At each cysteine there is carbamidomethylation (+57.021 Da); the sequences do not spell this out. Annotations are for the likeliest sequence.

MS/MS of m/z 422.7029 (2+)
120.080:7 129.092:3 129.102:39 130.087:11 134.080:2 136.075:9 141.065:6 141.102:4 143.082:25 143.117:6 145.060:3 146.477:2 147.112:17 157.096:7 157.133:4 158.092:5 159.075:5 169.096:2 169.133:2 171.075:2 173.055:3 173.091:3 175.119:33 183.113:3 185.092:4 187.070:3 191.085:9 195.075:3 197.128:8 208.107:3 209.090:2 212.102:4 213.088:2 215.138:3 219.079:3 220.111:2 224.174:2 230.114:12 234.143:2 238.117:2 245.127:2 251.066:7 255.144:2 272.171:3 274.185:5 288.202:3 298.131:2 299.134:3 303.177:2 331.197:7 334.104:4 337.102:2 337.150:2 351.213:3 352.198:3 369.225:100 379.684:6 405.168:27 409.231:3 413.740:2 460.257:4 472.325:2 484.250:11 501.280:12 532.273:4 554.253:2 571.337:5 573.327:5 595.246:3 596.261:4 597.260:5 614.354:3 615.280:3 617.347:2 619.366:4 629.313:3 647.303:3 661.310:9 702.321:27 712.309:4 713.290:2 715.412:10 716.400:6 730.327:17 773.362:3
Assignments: 143.082 b2, 158.092 y1-NH3, 175.119 y1, 212.102 b3-H2O, 230.114 b3, 255.144 y2-NH3, 272.171 y2, 334.104 int. SMD, 351.213 y3-H2O, 352.198 y3-NH3, 369.225 y3, 484.250 y4, 702.321 y6, 773.362 y7
Peptide call: AASMDPPR
ID confidence: firm
PTMs: none | Monoisotopic mass: 843.3909 Da | Mass error: +0.4 ppm | Explained intensity: 39% | Bonds covered: 7 of 7 | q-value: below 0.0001 | Taxon: Homo sapiens | Order taken from the database: none

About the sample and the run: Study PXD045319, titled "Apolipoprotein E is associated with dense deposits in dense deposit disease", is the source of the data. Species sampled: Homo sapiens. The sample: material: laser-microdissected glomeruli (FFPE kidney biopsy). The peptides result from digestion with trypsin.